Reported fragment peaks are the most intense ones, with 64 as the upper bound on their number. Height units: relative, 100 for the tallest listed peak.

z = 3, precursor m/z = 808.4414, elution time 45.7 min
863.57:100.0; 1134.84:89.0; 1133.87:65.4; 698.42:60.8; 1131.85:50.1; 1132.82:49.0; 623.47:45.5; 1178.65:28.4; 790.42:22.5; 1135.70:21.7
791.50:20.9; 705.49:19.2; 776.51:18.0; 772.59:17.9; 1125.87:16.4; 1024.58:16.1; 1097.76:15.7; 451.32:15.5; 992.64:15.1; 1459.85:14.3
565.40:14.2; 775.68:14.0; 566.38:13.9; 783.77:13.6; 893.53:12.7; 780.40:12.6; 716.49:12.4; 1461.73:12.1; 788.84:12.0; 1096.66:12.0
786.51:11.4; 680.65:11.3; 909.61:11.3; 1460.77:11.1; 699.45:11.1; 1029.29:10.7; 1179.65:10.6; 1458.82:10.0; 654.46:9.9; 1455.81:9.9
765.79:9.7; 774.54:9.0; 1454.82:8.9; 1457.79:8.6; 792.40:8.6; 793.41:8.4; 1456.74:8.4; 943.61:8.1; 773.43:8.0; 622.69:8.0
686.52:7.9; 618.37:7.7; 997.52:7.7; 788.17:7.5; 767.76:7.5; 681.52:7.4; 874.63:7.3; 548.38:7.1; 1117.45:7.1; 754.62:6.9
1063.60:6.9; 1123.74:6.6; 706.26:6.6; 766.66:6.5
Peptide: [TMTpro]-ATEGMVVADK[TMTpro]N[Deamidated]C[Carbamidomethyl]SK[TMTpro]
Confidence: 99%
Modified residues: a TMTpro tag on the N-terminus, a TMTpro tag on K10, deamidation on N11, carbamidomethylation on C12 and a TMTpro tag on K14 | Elemental formula: C84[13C]21H178N20[15N]6O33S2 | Theoretical neutral mass: 2422.3018 Da | Error: +0.2 ppm | Intensity explained: 33% | Bonds covered: 9 of 13 | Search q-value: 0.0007 | Source protein: Proteasome subunit beta type-7 (PSMB7, Q99436) | Stretches of unproven order: T2-E3, G4-V6, K10-N11
Assigned peaks: 863.57 = b11 2+ | 698.42 = y3 | 623.47 = y5 2+ | 1178.65 = b9 | 776.51 = b5-H2O | 1024.58 = y13 2+ | 451.32 = y1 | 992.64 = b7 | 893.53 = b6 | 716.49 = y7 2+ | 909.61 = y11 2+ | 699.45 = y3 isotope | 1179.65 = b9 isotope | 943.61 = b12 2+ | 1063.60 = b8

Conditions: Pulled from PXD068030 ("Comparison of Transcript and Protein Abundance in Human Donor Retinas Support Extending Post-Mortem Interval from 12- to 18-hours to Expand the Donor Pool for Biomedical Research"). This one is from Homo sapiens. Experimental condition: material: retina (macular punch inferior to fovea); mixed in multiplex: post-mortem interval 12 h and 18 h, 7 donors; fraction: high pH fraction 25% acetonitrile. Protease for the digest: trypsin. Fragment spectra were generated by CID and measured on Orbitrap Eclipse. Fragment masses are of low resolution, good to about 0.5 m/z.